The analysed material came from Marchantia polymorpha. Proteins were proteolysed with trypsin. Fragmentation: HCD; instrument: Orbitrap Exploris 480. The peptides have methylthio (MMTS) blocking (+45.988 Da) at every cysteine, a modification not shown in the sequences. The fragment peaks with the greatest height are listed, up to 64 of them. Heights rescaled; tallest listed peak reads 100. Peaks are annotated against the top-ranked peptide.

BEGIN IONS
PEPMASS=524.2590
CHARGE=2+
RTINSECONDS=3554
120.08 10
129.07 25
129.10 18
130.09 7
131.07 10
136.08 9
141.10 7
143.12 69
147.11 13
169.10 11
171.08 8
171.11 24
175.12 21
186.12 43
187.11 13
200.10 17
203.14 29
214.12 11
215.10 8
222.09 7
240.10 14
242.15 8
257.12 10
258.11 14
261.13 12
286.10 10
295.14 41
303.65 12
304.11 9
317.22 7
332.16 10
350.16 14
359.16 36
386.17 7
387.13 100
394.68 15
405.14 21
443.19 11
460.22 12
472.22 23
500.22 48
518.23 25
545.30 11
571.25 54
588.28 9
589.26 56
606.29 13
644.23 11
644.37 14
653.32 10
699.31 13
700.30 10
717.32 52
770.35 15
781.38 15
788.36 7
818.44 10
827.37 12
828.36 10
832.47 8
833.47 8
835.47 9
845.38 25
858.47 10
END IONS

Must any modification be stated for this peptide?
Yes. Present: oxidation on M3.

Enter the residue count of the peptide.
The peptide has 10 residues.

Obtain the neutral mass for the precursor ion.
The value is 1046.503 Da, the product of (m/z − 1.00728) and 2.

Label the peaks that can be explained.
{"y2": 203.14, "b2": 258.11, "b3": 405.14, "b4": 518.23, "b5": 589.26, "b6": 717.32, "b7": 788.36, "b8": 845.38, "y3-H2O": 242.15, "b2-H2O": 240.10, "b3-H2O": 387.13, "b4-H2O": 500.22, "b5-H2O": 571.25, "b6-CH4SO": 653.32, "b6-H2O": 699.31, "b6-NH3": 700.30, "b7-H2O": 770.35, "b8-CH4SO": 781.38, "b8-H2O": 827.37, "b8-NH3": 828.36, "int. AG": 129.07, "int. GI-CO": 143.12, "int. GI": 171.11, "int. AQ": 200.10, "int. QAG": 257.12, "int. M(+15.99)L": 261.13, "int. M(+15.99)LA": 332.16, "int. QM(+15.99)LA": 460.22}

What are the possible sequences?
EQM(+15.99)LAQAGIA
ID confidence: 99%

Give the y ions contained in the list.
y2.

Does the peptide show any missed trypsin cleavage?
None.

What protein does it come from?
Eukaryotic translation initiation factor 5B (AXG93_4242s1090, A0A176VVP8), residues 702 to 711; the same sequence is also encoded elsewhere (other genes: 1).

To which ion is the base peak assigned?
m/z 387.13: b3-H2O, the first 3 residues (EQM), charge 1+ after loss of water.